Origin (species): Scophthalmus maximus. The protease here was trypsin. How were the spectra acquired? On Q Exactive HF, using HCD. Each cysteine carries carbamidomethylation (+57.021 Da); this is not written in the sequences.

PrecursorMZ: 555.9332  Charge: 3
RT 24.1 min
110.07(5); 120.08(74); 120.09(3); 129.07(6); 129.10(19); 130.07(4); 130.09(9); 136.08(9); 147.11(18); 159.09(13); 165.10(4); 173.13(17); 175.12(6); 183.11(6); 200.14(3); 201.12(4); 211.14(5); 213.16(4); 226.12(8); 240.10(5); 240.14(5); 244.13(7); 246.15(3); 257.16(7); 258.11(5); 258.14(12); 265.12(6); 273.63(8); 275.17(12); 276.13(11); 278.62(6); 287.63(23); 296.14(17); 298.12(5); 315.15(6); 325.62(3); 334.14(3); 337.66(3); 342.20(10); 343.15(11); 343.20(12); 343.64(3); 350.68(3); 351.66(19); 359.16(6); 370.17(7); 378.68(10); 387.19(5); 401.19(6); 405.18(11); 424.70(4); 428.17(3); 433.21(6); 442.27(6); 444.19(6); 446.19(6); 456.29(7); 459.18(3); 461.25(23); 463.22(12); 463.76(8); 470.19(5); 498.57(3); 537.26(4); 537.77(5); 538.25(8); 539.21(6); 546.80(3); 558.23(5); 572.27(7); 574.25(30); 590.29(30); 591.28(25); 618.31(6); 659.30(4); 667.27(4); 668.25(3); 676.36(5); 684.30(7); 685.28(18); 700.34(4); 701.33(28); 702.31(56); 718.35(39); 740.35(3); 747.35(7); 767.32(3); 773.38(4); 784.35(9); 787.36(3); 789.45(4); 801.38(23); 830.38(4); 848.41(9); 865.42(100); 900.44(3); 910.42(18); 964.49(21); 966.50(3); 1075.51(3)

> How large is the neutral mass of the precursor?
It comes to 1664.778 Da, via (m/z − 1.00728) × 3.

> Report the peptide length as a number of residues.
Number of residues: 13.

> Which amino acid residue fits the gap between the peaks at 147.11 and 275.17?
Peak-to-peak difference 128.06; matches glutamine (Q), residue mass 128.06.

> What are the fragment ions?
| m/z | ion |
|---|---|
| 147.11 | y1+ +K |
| 275.17 | y2+ +Q |
| 461.25 | y3+ +W |
| 590.29 | y4+ +E |
| 718.35 | y5+ +Q |
| 865.42 | y6+ +F |
| 433.21 | y6++ |
| 964.49 | y7+ +V |
| 244.13 | b2+ +DK |
| 359.16 | b3+ +D |
| 446.19 | b4+ +S |
| 574.25 | b5+ +Q |
| 287.63 | b5++ |
| 702.31 | b6+ +Q |
| 351.66 | b6++ |
| 801.38 | b7+ +V |
| 401.19 | b7++ |
| 129.10 | y1-H2O+ |
| 130.09 | y1-NH3+ |
| 257.16 | y2-H2O+ |
| 258.14 | y2-NH3+ |
| 572.27 | y4-H2O+ |
| 700.34 | y5-H2O+ |
| 701.33 | y5-NH3+ |
| 350.68 | y5-H2O++ |
| 424.70 | y6-NH3++ |
| 1075.51 | y8-NH3+ |
| 537.77 | y8-H2O++ |
| 226.12 | b2-H2O+ |
| 428.17 | b4-H2O+ |
| 278.62 | b5-H2O++ |
| 684.30 | b6-H2O+ |
| 685.28 | b6-NH3+ |
| 784.35 | b7-NH3+ |
| 773.38 | a7+ |
| 240.10 | internal QE-H2O |
| 258.11 | internal QE |
| 276.13 | internal FQ |
| 315.15 | internal WQ |
| 405.18 | internal FQE |
| 444.19 | internal QEW |
| 459.18 | internal DSQQ |
| 120.08 | immonium F |
| 159.09 | immonium W |

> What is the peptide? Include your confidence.
1. DKDSQQVFQEWQK, 0.99

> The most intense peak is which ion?
mz=865.42; ion=y6+; description=the last 6 residues (FQEWQK), charge 1+